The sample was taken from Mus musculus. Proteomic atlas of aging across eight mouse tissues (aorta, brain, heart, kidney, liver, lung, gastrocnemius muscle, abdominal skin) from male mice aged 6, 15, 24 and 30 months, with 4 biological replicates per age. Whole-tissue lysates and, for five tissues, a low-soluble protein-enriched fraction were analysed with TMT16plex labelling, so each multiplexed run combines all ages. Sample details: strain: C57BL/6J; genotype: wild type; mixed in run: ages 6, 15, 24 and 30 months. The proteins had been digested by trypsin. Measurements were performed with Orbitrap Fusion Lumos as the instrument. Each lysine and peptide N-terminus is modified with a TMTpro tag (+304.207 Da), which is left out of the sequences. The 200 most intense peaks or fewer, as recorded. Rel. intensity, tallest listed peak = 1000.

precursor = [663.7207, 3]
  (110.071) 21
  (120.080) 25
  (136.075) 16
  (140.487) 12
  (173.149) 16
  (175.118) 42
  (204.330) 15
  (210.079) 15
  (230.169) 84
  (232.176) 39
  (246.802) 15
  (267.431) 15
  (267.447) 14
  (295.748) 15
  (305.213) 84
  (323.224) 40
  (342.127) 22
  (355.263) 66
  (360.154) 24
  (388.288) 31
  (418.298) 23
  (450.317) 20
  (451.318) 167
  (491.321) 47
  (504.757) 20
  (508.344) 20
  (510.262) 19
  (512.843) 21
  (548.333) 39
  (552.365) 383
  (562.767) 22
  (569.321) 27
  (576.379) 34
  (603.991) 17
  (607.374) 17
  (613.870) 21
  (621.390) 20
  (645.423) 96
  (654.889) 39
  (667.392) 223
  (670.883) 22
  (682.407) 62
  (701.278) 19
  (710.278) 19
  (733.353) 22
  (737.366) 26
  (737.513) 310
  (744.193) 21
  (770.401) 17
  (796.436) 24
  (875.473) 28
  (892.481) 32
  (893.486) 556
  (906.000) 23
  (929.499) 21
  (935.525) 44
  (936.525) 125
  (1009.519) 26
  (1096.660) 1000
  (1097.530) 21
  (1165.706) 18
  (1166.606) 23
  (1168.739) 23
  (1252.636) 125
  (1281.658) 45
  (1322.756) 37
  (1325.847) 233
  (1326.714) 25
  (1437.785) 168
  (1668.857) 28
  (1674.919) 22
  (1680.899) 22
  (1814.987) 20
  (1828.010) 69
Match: KPFDPEN[Deamidated]TK (99%)
Chemical formula: C72[13C]21H148N14[15N]6O26
Calculated monoisotopic mass: 1988.1400 Da
Intensity explained: 63%
Cleavages seen: 7 of 8
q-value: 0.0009
Protein: Alpha-1-antitrypsin 1-5 (Serpina1e, Q00898)
Residues: 214-222
Residues whose order the peaks leave open: P2-F3
Peak annotations: 120.080 [immonium F]; 305.213 [tag ion]; 342.127 [DPE internal]; 360.154 [PFD internal]; 451.318 [y1]; 491.321 [b3 2+]; 504.757 [y6 2+]; 552.365 [y2]; 667.392 [y3]; 701.278 [PFDPEN[Deamidated] internal]; 737.513 [b1]; 796.436 [y4]; 875.473 [y5-H2O]; 893.486 [y5]; 1096.660 [b4]; 1252.636 [y8]; 1322.756 [b6]; 1437.785 [b7]